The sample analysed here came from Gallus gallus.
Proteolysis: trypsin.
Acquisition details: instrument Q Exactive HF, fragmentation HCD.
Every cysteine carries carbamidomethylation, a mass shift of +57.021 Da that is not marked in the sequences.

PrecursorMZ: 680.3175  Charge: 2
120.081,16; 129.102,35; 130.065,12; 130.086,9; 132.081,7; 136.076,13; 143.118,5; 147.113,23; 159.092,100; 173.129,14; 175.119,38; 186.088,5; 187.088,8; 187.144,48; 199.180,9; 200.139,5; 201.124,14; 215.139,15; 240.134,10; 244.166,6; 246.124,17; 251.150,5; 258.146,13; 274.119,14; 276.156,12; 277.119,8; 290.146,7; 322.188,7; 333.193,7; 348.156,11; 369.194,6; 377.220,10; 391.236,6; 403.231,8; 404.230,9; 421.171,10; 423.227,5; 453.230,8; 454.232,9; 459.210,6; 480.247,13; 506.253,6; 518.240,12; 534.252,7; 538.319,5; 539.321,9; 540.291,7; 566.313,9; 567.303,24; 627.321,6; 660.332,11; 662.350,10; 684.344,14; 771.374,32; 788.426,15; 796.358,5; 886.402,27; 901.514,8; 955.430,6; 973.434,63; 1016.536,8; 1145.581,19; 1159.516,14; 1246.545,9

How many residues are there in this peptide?
It contains 12 residues.

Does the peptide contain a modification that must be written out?
No modifications to list.

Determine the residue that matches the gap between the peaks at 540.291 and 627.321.
Between the peaks lies a gap of 87.030, matching serine (S), for which the residue mass is 87.032.

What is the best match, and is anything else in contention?
LSWSDSGSHLDR [99%]

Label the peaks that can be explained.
[(159.09, "imm. W"), (973.43, "y9"), (175.12, "y1"), (771.37, "y7"), (886.40, "y8"), (246.12, "internal SW-28"), (684.34, "y6"), (201.12, "b2"), (1159.52, "y10"), (274.12, "internal SW"), (173.13, "a2"), (1246.55, "y11"), (403.23, "y3"), (540.29, "y4"), (290.15, "y2"), (369.19, "b3-18"), (955.43, "y9-18"), (627.32, "y5"), (251.15, "internal HL")]

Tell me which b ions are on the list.
b2.

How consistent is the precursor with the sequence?
The theoretical m/z is 680.3180, which gives an error of -0.8 ppm.

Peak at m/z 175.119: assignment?
The ion y1 accounts for m/z 175.119: the last residue (R), charge 1+.